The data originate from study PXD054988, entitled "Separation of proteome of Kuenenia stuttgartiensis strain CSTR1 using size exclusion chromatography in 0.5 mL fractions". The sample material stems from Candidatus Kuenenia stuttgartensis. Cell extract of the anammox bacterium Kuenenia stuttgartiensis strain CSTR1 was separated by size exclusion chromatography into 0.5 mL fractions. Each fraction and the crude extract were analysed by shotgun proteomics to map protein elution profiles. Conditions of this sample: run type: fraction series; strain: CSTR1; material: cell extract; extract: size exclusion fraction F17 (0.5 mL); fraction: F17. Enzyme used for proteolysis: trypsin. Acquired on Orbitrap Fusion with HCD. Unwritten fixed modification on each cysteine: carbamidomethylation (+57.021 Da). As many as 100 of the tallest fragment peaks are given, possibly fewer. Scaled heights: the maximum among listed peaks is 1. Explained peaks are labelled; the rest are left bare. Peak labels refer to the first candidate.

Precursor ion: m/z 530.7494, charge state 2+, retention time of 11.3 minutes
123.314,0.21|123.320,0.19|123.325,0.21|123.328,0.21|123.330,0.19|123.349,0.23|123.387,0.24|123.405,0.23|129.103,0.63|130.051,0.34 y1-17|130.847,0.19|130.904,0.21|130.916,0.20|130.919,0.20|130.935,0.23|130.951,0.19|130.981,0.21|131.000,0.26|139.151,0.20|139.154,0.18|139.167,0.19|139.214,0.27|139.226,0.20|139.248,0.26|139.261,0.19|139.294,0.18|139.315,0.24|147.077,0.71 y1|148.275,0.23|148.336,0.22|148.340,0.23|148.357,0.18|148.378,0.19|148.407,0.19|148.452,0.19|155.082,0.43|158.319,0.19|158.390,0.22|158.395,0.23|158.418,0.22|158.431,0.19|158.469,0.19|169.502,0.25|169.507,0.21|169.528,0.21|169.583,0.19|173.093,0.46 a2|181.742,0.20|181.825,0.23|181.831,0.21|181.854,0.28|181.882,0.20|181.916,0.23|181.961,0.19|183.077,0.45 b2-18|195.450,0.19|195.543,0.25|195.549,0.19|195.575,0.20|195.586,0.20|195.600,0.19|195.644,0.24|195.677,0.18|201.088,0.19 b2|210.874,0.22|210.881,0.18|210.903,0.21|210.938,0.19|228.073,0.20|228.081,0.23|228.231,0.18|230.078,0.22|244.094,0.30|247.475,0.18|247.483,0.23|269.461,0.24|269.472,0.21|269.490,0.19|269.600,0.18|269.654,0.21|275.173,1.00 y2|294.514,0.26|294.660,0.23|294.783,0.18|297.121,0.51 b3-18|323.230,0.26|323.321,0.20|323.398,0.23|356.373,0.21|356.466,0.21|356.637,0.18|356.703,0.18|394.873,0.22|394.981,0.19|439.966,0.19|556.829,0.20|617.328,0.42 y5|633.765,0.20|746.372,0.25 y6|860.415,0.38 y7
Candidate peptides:
  EANEDNIKQ - 98%
Mods: none; Molecular formula: C42H69N13O19; Precursor mass error: +0.9 ppm; Explained intensity: 19%; Backbone bonds with an ion: 5 of 8; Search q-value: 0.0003; Specificity: one end was not made by the enzyme; Residues the ladder does not order: E1-A2, D5-I7